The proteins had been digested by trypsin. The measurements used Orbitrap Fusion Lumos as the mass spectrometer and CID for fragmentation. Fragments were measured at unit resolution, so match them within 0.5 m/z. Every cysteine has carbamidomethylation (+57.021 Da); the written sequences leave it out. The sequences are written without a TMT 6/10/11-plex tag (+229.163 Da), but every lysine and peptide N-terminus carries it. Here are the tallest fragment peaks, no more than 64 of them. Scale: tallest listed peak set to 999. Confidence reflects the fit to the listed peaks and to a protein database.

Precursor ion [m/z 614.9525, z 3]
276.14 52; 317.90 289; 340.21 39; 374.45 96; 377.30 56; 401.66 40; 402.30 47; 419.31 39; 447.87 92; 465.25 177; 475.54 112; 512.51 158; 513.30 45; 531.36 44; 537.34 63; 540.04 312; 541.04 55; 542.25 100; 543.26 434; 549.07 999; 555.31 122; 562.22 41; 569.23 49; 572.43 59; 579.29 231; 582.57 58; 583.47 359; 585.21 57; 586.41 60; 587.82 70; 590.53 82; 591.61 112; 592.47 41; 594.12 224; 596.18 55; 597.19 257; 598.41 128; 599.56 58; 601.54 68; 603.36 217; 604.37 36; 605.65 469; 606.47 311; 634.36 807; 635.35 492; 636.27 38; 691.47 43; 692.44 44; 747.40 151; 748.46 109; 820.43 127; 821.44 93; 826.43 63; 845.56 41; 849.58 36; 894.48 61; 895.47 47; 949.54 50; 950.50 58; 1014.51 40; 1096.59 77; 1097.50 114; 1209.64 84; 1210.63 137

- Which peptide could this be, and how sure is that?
  * ASSDTEEM[+15.9949]LPCTTR (confidence 99%)

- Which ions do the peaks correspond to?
  - y2, 276.14
- y3, 377.30
- y4, 537.34
- y5, 634.36
- y5 2+, 317.90
- y6, 747.40
- y6 2+, 374.45
- y7, 894.48
- y7 2+, 447.87
- y8 2+, 512.51
- b4, 590.53
- b5, 691.47
- b6, 820.43
- b7, 949.54
- b8, 1096.59
- b8 2+, 549.07
- b9, 1209.64
- b9 2+, 605.65
- b4-H2O, 572.43
- b8-H2O 2+, 540.04
- b7 2+ or b3, 475.54

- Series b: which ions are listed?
  b4, b5, b6, b7, b8 and b9.